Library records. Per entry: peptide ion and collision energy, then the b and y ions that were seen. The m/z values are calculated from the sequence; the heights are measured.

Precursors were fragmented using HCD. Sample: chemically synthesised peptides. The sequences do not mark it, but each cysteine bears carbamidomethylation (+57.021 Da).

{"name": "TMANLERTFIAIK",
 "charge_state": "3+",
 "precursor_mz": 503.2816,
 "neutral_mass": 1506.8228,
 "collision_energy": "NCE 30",
 "mz": [147.113, 233.095, 260.197, 304.133, 331.234, 408.705, 418.175, 424.771, 444.318, 489.293, 545.835, 591.386, 602.856, 638.375, 692.434, 703.895, 848.535, 977.578, 1064.519, 1248.641],
 "RelativeIntensity": [14, 9, 7, 1, 5, 1, 1, 1, 1, 2, 3, 1, 13, 100, 1, 20, 1, 1, 1, 1],
 "assignment": ["y1", "b2", "y2", "b3", "y3", "b7²⁺", "b4", "y7²⁺", "y4", "y8²⁺", "y9²⁺", "y5", "y10²⁺", "y11²⁺", "y6", "y12²⁺", "y7", "y8", "b9", "b11"]}

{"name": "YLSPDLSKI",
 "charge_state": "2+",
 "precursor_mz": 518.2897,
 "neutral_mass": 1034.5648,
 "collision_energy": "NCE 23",
 "mz": [132.102, 260.197, 277.155, 336.700, 347.229, 364.187, 380.216, 436.758, 452.742, 460.313, 575.340, 576.266, 672.393, 689.350, 759.425, 776.383, 872.509, 904.477],
 "RelativeIntensity": [2, 2, 49, 3, 3, 19, 13, 1, 1, 2, 2, 1, 33, 1, 100, 1, 7, 2],
 "assignment": ["y1", "y2", "b2", "y6²⁺", "y3", "b3", "y7²⁺", "y8²⁺", "b8²⁺", "y4", "y5", "b5", "y6", "b6", "y7", "b7", "y8", "b8"]}

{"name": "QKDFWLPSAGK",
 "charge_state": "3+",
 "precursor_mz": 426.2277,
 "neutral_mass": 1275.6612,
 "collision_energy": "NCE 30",
 "mz": [147.113, 204.134, 230.132, 257.161, 275.171, 353.171, 362.203, 372.188, 459.256, 572.340, 705.336, 818.420],
 "RelativeIntensity": [20, 12, 36, 1, 20, 1, 32, 6, 100, 6, 8, 2],
 "assignment": ["y1", "y2", "y5²⁺", "b2", "y3", "b5²⁺", "y4", "b3", "y5", "y6", "b5", "b6"]}